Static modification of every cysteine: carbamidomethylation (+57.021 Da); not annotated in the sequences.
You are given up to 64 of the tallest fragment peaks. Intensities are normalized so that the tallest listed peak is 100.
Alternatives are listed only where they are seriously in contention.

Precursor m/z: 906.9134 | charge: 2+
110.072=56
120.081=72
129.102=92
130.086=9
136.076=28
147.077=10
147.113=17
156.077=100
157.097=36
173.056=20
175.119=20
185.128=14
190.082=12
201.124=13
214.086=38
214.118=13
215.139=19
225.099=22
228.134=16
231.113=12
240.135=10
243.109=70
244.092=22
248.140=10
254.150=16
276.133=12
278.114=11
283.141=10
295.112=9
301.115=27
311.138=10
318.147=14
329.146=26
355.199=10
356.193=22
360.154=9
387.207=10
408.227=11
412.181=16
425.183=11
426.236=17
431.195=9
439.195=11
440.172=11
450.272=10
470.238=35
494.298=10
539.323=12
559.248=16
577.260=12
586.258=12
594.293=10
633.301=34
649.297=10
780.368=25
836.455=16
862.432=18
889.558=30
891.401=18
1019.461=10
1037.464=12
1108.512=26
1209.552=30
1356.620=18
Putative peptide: GVGDQFTAEQFYNLSH
Match confidence: firm
Modified residues: none; Formula: C81H113N21O27; Precursor mass error: +0.4 ppm; Share of listed intensity explained: 68%; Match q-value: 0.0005; Cleavage: one end was not made by the enzyme
What each peak is:
y1 +H: 156.077
y2 +S: 243.109
y3 +L: 356.193
y4 +N: 470.238
y5 +Y: 633.301
y6 +F: 780.368
y8 +EQ: 1037.464
y9 +A: 1108.512
y10 +T: 1209.552
y11 +F: 1356.620
b2 +GV: 157.097
b3 +G: 214.118
b4 +D: 329.146
y2-H2O: 225.099
y7-NH3: 891.401
y8-H2O: 1019.461
b4-H2O: 311.138
b5-H2O: 439.195
b5-NH3: 440.172
b6-H2O: 586.258
a2: 129.102
int(GD): 173.056
int(LS): 201.124
int(NL): 228.134
int(DQ): 244.092
int(QF-CO): 248.140
int(QF): 276.133
int(YN): 278.114
int(GDQ): 301.115
int(FYN): 425.183
immonium H: 110.072
immonium F: 120.081
immonium Y: 136.076

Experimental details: The study's record names Spodoptera frugiperda and Trichoplusia ni. The sample: strain: Sf21; material: cells; extract: tryptic peptides, high pH reversed-phase prefractionated; method: MaxQuant Andromeda peak list, HCD FTMS. For digestion, trypsin was used. Fragment m/z values are singly charged equivalents where a charge could be assigned, and as recorded otherwise.